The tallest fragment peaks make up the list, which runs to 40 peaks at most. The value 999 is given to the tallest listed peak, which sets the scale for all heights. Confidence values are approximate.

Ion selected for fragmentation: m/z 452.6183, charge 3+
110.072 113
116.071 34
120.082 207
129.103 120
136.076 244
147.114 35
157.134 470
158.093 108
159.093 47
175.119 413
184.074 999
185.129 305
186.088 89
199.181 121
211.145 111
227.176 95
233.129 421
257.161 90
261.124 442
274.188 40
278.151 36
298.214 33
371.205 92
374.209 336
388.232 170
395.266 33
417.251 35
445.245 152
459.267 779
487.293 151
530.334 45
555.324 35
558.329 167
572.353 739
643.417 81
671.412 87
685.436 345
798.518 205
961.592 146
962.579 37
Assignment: AILPYLLLANVR
How sure: very strong
Modified residues: none
Theoretical neutral mass: 1354.8337 Da
Precursor mass error: -0.4 ppm
Matched intensity: 78%
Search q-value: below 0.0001
Protein: DUF410 domain-containing protein (NCU01190, Q1K847)
Organism: Neurospora crassa
Order taken from the database: A1-I2
Peak annotations: 459.267 (y4), 572.353 (y5), 157.134 (a2), 261.124 (PY internal), 233.129 (PY-CO internal), 175.119 (y1), 685.436 (y6), 374.209 (LPY internal), 185.129 (b2), 136.076 (immonium Y), 798.518 (y7), 388.232 (y3), 558.329 (b5), 487.293 (ILPY internal), 961.592 (y8), 199.181 (IL-CO internal), 211.145 (LP internal), 158.093 (y1-NH3), 227.176 (IL internal), 371.205 (y3-NH3), 257.161 (y2-NH3), 186.088 (AN internal), 671.412 (b6), 643.417 (a6), 530.334 (a5), 274.188 (y2), 555.324 (y5-NH3), 395.266 (b4), 298.214 (b3)

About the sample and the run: In terms of species, the sample is from Neurospora crassa. The sample: strain: FGSC 2489; genotype: wild type; medium: Vogel's salts, pre-grown on 2% sucrose; treatment: cellobiose; dose: 0.5%; time: 2 minute. For digestion, trypsin was used. The measurements were made on Q Exactive.